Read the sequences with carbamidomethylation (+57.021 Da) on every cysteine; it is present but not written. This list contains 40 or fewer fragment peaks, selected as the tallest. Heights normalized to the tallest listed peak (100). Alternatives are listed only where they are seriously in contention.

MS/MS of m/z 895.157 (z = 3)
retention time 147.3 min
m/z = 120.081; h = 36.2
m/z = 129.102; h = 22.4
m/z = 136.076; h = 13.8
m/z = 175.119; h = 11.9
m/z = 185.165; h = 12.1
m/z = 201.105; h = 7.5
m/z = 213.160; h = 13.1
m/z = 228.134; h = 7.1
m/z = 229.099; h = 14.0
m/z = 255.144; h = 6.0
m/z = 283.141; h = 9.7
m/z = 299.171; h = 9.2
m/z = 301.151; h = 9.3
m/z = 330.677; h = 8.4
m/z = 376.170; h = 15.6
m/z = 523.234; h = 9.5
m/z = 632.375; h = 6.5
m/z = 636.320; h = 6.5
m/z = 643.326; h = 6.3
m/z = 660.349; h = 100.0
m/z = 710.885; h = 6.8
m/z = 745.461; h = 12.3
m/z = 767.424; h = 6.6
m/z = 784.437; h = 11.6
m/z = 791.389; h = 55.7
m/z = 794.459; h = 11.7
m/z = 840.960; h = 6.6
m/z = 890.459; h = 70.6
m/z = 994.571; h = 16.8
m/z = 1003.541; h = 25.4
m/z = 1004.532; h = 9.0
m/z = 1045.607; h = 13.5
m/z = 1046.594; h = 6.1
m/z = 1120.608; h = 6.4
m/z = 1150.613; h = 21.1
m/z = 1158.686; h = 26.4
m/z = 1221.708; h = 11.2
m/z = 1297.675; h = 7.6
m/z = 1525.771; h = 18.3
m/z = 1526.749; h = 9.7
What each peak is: y1 +R at 175.119, y6 at 660.349, y6++ at 330.677, y7 +M at 791.389, y8 +V at 890.459, y9 +I at 1003.541, y10 +F at 1150.613, y11 +F at 1297.675, y13 +PM at 1525.771, b4 at 301.151, b11 at 1045.607, b12 +L at 1158.686, b15++ +PMF at 767.424, b16++ +F at 840.960, y6-NH3 at 643.326, b4-H2O at 283.141, int. VL-CO at 185.165, int. PM-CO at 201.105, int. VL at 213.160, int. LGG at 228.134, int. PM at 229.099, int. PMF at 376.170, int. PMFF at 523.234, int. PMFFI at 636.320, immonium F at 120.081, immonium Y at 136.076
Candidates:
* GGSVLGGYLKILPMFFIVMPGMISR (probable)
Formula: C126H203N29O29S3
Calculated monoisotopic mass: 2682.4464 Da
Share of listed intensity explained: 79%
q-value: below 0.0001
Protein: Sodium/glucose cotransporter 4 (Slc5a9, Q8VDT1)
Residues: 312-336
Protein's organism: Mus musculus
Observed mass: 2682.449 Da

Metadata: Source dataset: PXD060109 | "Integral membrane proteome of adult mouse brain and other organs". The sample was obtained from Mus musculus. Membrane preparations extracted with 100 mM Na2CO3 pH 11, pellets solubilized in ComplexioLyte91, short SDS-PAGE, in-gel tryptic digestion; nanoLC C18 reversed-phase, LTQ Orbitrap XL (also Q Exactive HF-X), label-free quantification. Conditions of this sample: genotype: wild type; material: kidney; extract: integral membrane fraction (carbonate-extracted); time: adult. Digested with trypsin.